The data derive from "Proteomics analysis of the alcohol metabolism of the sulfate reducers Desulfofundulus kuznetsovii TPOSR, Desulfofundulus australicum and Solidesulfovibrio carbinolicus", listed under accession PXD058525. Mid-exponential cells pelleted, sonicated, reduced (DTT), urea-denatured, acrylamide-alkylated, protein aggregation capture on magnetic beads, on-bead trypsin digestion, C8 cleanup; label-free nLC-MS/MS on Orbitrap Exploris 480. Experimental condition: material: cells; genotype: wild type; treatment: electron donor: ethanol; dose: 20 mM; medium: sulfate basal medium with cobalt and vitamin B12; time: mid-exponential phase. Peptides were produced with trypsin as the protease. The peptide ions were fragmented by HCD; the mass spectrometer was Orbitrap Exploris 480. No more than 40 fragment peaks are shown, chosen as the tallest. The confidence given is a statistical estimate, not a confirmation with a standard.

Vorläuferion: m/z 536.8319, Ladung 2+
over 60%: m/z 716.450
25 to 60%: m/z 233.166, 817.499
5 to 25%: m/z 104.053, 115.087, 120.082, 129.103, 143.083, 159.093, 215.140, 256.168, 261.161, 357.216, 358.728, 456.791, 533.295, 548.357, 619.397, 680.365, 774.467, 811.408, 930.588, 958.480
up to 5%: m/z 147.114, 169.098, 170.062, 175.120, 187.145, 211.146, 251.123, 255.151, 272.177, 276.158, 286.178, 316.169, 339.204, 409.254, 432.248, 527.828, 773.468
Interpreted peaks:
y1 +R: 175.120
y4 +FII: 548.357
y5 +A: 619.397
y6 +P: 716.450
y6^2: 358.728
y7 +T: 817.499
y7^2: 409.254
y8 +L: 930.588
b2 +AA: 143.083
b3 +L: 256.168
b4 +T: 357.216
y8-H2O^2: 456.791
b4-H2O: 339.204
a2: 115.087
precursor-H2O^2: 527.828
internal PA: 169.098
internal LT-CO: 187.145
internal LT: 215.140
internal ALT: 286.178
internal PAF: 316.169
imm F: 120.082
Top hit: AALTPAFIIR, 0.99
Chemical formula: C51H85N13O12
Monoisotopic mass: 1071.6441 Da
Backbone bonds with an ion: 6 of 9
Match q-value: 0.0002
Protein: B12-binding domain-containing radical SAM protein (C3Y92_03580, A0A4P6HGX7)
Measured neutral mass: 1071.649 Da
Order taken from the database: F7-I9
Likely also present: IFMFTGVEK/2 at m/z 536.28, with y1 147.114, b2 261.161, y2 276.158, y4 432.248, y5 533.295, y6 680.365, y7 811.408, y8 958.480